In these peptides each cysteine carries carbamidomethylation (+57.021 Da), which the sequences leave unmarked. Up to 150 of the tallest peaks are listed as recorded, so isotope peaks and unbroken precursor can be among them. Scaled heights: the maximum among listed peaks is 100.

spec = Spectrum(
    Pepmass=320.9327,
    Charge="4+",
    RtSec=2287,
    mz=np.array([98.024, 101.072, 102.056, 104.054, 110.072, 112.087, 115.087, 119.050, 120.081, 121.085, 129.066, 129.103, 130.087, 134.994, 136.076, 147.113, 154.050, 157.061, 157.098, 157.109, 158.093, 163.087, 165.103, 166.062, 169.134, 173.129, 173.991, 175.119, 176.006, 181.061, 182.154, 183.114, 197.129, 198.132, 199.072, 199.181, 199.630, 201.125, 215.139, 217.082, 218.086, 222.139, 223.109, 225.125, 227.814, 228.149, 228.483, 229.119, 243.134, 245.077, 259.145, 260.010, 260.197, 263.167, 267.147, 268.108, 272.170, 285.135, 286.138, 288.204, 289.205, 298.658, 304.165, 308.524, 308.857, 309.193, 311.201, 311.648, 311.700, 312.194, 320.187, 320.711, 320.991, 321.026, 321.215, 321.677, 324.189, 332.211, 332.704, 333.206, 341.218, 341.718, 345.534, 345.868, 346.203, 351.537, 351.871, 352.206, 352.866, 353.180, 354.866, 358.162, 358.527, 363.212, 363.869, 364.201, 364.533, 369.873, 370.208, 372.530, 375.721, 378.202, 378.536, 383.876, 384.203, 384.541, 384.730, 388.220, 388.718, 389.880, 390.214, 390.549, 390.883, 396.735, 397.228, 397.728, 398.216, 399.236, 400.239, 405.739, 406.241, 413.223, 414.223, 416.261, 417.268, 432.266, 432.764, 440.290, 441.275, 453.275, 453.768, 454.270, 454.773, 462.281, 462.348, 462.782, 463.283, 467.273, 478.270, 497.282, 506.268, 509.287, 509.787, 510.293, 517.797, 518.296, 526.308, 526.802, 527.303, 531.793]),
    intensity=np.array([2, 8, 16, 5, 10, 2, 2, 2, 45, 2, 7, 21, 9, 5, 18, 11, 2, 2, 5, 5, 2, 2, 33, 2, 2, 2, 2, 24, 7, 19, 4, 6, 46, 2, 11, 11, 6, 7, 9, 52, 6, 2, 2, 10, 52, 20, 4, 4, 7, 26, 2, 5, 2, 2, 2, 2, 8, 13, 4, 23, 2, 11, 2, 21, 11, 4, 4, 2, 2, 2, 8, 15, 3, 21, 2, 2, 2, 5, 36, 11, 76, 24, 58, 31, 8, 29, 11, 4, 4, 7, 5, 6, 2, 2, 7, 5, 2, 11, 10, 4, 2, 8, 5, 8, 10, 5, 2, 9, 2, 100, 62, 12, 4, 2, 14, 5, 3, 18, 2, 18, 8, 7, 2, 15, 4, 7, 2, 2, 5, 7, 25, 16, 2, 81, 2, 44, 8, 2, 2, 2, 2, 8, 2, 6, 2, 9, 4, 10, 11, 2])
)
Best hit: IDELEPRRPR
How sure: confident, 99%
Next best: -
PTMs: none
Chemical formula: C54H93N19O17
Error: +1.6 ppm
Explained intensity: 54%
Bond coverage: 7 of 9
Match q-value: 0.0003
Protein match: Neutral alpha-glucosidase AB (Ganab, Q8BHN3)
Position in protein: 103-112
Protein's organism: Mus musculus
Ion assignments:
immonium E	102.056
immonium R-17	112.087
y1-18	157.109
y1-17	158.093
y1	175.119
a2	201.125
internal EL-28	215.139
internal DE-28	217.082
internal DE-28 isotope	218.086
internal EL-18	225.125
y5^3	227.814
y5^3 isotope	228.149
y5^3 2nd isotope	228.483
b2	229.119
internal EL	243.134
internal DE	245.077
y2	272.170
y7^3	308.524
y7^3 isotope	308.857
y7^3 2nd isotope	309.193
y5-17^2	332.704
y5-17^2 isotope	333.206
y5^2	341.218
y5^2 isotope	341.718
y8^3	351.537
y8^3 isotope	351.871
y8^3 2nd isotope	352.206
b3	358.162
y9^3	389.880
y9^3 isotope	390.214
y9^3 2nd isotope	390.549
y9^3 3rd isotope	390.883
y6-18^2	396.735
y6-17^2	397.228
y6-17^2 isotope	397.728
y6^2	405.739
y6^2 isotope	406.241
y7-18^2	453.275
y7-17^2	453.768
y7-17^2 isotope	454.270
y7-17^2 2nd isotope	454.773
y7^2	462.281
y7^2 isotope	462.782
y7^2 2nd isotope	463.283
y8-18^2	517.797
y8^2	526.802
y8^2 isotope	527.303

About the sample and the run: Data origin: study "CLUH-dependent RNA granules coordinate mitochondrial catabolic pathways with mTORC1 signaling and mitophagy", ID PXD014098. The sample originates from Mus musculus. Proteolysis was carried out with trypsin. Recorded with HCD fragmentation (instrument: Q Exactive).